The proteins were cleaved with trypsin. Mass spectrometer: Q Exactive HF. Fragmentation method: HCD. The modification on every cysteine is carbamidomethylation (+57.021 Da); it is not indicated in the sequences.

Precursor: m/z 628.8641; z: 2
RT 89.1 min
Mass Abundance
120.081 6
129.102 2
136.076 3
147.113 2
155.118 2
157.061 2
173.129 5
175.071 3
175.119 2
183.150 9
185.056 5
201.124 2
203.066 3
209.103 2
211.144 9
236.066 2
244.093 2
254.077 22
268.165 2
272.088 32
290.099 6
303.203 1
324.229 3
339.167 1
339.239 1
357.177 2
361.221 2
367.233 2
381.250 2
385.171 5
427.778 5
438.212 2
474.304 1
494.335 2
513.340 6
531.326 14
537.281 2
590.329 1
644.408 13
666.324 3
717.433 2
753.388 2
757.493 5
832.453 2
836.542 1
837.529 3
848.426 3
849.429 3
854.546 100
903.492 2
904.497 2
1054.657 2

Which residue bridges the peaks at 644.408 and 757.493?
Delta = 113.085; match: leucine or isoleucine (L/I) (residue mass 113.084).

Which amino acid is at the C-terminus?
R, arginine.

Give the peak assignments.
173.129 (internal SI-CO), 175.071 (a2), 175.119 (y1), 183.150 (internal IP-CO), 185.056 (b2-H2O), 201.124 (internal SI), 203.066 (b2), 211.144 (internal IP), 272.088 (b3-H2O), 290.099 (b3), 324.229 (internal IPL), 361.221 (y3), 381.250 (internal PLIG), 385.171 (b4-H2O), 427.778 (y8²⁺), 474.304 (y4), 494.335 (internal PLIGI), 531.326 (y5), 644.408 (y6), 757.493 (y7), 836.542 (y8-H2O), 837.529 (y8-NH3), 854.546 (y8), 1054.657 (y10)

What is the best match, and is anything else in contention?
- DSSIPLIGIVSR (near certain, 99%)
Probable co-eluting peptide: AHTQVEISLADGFPLGVK (3+, m/z 628.01): 147.113 (y1), 209.103 (b2), 303.203 (y3), 438.212 (b4), 513.340 (y5), 537.281 (b5), 666.324 (b6), 717.433 (y7), 832.453 (y8), 903.492 (y9)